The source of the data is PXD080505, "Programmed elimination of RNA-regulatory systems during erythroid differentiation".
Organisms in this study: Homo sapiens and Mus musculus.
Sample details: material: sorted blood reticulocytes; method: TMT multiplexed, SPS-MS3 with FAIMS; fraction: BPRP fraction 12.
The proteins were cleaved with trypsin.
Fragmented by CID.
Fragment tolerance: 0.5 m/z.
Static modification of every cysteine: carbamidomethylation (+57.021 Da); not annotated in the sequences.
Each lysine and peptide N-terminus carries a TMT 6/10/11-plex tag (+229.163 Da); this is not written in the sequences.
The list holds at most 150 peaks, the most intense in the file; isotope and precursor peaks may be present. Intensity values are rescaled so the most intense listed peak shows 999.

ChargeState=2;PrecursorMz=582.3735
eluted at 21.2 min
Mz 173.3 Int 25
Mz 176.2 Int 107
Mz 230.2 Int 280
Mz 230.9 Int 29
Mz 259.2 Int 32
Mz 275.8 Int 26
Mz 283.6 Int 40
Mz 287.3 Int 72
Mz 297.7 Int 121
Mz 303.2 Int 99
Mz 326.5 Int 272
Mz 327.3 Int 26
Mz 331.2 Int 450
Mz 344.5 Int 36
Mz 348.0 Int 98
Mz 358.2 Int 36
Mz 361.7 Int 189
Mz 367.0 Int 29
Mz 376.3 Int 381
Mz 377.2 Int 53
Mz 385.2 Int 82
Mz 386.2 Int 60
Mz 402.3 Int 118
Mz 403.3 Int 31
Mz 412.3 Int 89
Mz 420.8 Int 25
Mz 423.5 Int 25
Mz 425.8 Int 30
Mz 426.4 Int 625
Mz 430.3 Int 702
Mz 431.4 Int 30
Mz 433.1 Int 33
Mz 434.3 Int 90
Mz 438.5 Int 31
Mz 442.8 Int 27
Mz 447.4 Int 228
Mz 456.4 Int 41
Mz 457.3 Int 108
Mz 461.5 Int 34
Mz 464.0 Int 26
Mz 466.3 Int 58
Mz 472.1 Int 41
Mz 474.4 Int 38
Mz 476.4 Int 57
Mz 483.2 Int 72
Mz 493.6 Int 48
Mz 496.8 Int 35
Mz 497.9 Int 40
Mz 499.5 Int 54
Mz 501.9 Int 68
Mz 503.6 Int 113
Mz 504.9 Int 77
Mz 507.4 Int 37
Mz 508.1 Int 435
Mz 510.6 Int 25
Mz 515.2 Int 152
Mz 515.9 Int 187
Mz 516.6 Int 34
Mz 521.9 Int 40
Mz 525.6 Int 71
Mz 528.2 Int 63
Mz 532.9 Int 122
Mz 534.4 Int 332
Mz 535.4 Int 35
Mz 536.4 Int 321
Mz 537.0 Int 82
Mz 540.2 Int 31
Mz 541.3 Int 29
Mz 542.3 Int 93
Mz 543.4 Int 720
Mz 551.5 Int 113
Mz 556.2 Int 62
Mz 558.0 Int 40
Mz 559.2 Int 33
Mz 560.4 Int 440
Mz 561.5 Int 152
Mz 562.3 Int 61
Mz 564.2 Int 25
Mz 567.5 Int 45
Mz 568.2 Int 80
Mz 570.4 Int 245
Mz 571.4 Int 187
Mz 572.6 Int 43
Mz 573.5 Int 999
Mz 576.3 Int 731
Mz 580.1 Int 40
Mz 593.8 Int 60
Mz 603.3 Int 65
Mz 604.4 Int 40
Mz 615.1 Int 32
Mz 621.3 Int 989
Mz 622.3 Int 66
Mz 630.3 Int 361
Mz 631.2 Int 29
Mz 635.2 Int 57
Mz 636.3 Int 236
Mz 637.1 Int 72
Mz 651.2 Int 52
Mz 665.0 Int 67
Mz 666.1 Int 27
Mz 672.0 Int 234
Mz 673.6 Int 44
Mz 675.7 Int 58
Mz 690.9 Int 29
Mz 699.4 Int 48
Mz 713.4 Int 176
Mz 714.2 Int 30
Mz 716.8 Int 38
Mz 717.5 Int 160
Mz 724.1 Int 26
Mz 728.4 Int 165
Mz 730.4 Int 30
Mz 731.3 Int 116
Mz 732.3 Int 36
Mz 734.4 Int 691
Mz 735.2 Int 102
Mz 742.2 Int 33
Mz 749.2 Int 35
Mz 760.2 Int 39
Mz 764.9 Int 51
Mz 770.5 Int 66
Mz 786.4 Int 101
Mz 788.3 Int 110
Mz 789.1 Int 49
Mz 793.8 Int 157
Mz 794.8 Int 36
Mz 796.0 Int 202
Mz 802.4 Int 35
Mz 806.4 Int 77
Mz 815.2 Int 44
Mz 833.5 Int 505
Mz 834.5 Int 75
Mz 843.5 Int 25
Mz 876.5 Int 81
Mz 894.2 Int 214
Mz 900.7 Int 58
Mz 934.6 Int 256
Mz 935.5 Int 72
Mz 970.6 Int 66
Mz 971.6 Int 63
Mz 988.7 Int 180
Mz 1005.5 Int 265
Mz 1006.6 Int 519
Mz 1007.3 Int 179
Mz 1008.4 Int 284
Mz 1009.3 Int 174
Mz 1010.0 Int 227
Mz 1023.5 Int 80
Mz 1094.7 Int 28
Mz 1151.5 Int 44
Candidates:
#1 TVISSAK [confident]
Explained intensity: 36% | Protein match: E3 ubiquitin-protein ligase RNF181 (Rnf181, Q9CY62) | Taxon: Mus musculus | Neutral mass: 1162.732 Da | Order taken from the database: none
Ion assignments:
303.2: a1
331.2: b1
358.2: y1-H2O
376.3: y1
377.2: y1+i
402.3: a2
412.3: b2-H2O
430.3: b2
431.4: b2+i
447.4: y2
534.4: y3
535.4: y3+i
543.4: b3
573.5: prec-H2O(2+)
621.3: y4
622.3: y4+i
630.3: b4
631.2: b4+i
699.4: b5-H2O
717.5: b5
734.4: y5
735.2: y5+i
770.5: b6-H2O
833.5: y6
834.5: y6+i